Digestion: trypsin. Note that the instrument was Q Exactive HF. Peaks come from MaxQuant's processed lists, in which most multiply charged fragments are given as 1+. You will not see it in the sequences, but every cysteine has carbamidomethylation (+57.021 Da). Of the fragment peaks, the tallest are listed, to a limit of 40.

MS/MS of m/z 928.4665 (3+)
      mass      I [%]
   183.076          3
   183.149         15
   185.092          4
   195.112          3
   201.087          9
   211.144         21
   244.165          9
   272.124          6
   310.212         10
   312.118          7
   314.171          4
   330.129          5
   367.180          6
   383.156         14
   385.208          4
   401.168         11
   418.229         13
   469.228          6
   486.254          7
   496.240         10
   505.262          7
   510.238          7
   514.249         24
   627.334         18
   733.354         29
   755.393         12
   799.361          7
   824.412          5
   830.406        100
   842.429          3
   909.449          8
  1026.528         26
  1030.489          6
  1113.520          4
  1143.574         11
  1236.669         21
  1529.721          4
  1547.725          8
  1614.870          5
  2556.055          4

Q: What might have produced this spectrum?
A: {"EAEALLQSMGLTTDSPIVPPPMSPSSK": "confident"}

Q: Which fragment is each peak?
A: 418.23 (y4), 505.26 (y5), 733.35 (y7), 367.18 (y7^2+), 830.41 (y8), 1026.53 (y10), 1236.67 (y12), 201.09 (b2), 330.13 (b3), 401.17 (b4), 514.25 (b5), 627.33 (b6), 755.39 (b7), 842.43 (b8), 1030.49 (b10), 1143.57 (b11), 1547.73 (b15), 909.45 (y9-H2O), 183.08 (b2-H2O), 312.12 (b3-H2O), 383.16 (b4-H2O), 496.24 (b5-H2O), 824.41 (b8-H2O), 1529.72 (b15-H2O), 486.25 (a5), 183.15 (internal-PI-CO), 185.09 (internal-SP), 195.11 (internal-PP), 211.14 (internal-PI), 272.12 (internal-AEA), 310.21 (internal-PIV), 314.17 (internal-EAL), 385.21 (internal-AEAL), 510.24 (internal-PPPMS)